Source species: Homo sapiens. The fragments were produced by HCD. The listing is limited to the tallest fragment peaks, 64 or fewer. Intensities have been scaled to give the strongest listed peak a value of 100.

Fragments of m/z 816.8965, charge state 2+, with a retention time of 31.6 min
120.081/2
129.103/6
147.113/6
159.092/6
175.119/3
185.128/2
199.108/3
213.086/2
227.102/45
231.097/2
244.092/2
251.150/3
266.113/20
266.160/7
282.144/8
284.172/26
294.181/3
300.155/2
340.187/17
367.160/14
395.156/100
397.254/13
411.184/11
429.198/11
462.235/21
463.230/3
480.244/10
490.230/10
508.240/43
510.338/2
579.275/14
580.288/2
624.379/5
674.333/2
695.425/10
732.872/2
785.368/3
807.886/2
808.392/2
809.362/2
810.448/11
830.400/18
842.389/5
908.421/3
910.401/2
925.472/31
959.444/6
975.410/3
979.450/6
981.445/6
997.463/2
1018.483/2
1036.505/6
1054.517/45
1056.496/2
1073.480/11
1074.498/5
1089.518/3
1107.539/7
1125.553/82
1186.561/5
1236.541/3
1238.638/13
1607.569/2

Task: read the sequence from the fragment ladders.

Precursor record: m/z 816.8965 | charge 2+ | neutral mass 1631.778 Da.

For the y series, read from the C-terminus and start from water plus a proton (19.018):
y1 147.113: +128.095 = K
y2 284.172: +137.059 = H
y3 397.254: +113.082 = L/I
y4 510.338: +113.084 = L/I
y5 624.379: +114.041 = N
y6 695.425: +71.046 = A
y7 810.448: +115.023 = D
y8 925.472: +115.024 = D
y9 1054.517: +129.045 = E
y10 1125.553: +71.036 = A
y11 1238.638: +113.085 = L/I
From the end of the y ladder to the whole peptide (MH+): 394.15 = a gap, not read here

b series, read from the N-terminus, starting from a proton (1.007):
b(n) 266.113: +265.106 = possibly H + Q (order not shown)
b(n) 395.156: +129.043 = E
b(n) 508.240: +113.084 = L/I
b(n) 579.275: +71.035 = A
b(n) 1236.541: +657.266 = a gap, not read here
From the final b ion to the whole peptide (MH+ minus water): 378.23 = a gap, not read here

Result: [265.106]ELAEDDANLLHK, incomplete where a mass is shown. Leu and Ile weigh the same, so both are written L.

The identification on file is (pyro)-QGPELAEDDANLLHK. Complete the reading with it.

(pyro)-QGP weighs 265.106, for the gap of 265.106.
Peptide mass: 1631.779 Da (calculated).

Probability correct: 0.99
Labelled peaks: y1-H2O (129.103), y1 (147.113), internal LA (185.128), internal PE-CO (199.108), internal PE (227.102), internal LH (251.150), b3 (266.113), y2-H2O (266.160), y2 (284.172), internal PEL (340.187), a4 (367.160), b4 (395.156), y3 (397.254), internal LAED (429.198), a5 (480.244), b5-H2O (490.230), b5 (508.240), y4 (510.338), b6 (579.275), y5 (624.379), y6 (695.425), y13++ (732.872), p-H2O++ (807.886), p-NH3++ (808.392), y7 (810.448), y8 (925.472), y9-H2O (1036.505), y9 (1054.517), y10-H2O (1107.539), y10 (1125.553), b12 (1236.541), y11 (1238.638)